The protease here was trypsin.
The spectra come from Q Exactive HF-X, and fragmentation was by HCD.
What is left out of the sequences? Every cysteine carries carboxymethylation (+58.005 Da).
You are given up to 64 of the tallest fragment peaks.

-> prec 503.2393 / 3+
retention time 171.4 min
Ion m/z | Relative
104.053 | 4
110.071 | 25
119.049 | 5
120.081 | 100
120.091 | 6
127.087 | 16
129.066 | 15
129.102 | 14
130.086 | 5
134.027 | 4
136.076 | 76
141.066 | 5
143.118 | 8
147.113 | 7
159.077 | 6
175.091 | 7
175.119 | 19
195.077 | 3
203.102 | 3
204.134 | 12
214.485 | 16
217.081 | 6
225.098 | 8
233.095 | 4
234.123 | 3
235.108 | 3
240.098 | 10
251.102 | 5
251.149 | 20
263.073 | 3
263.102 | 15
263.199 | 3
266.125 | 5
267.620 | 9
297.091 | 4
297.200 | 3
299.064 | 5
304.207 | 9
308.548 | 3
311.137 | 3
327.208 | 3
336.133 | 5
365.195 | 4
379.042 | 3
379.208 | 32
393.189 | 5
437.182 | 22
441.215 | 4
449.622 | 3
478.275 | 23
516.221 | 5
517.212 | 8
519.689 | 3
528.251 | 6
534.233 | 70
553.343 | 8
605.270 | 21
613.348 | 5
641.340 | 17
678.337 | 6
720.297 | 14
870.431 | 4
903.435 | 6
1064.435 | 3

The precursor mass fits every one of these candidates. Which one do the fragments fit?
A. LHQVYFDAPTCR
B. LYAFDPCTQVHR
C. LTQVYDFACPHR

Chosen: A (LHQVYFDAPTCR). How many b and y ions does each candidate match? 12 for A, 1 for B and 1 for C.

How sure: 99%
Peak identities: 175.119 = y1 | 336.133 = y2 | 437.182 = y3 | 534.233 = y4 | 267.620 = y4(2+) | 605.270 = y5 | 720.297 = y6 | 251.149 = b2 | 379.208 = b3 | 478.275 = b4 | 641.340 = b5 | 903.435 = b7 | 516.221 = y4-H2O | 613.348 = a5 | 235.108 = internal FD-CO | 263.102 = internal FD | 266.125 = internal HQ | 311.137 = internal YF | 365.195 = internal HQV | 110.071 = imm. H | 120.081 = imm. F | 136.076 = imm. Y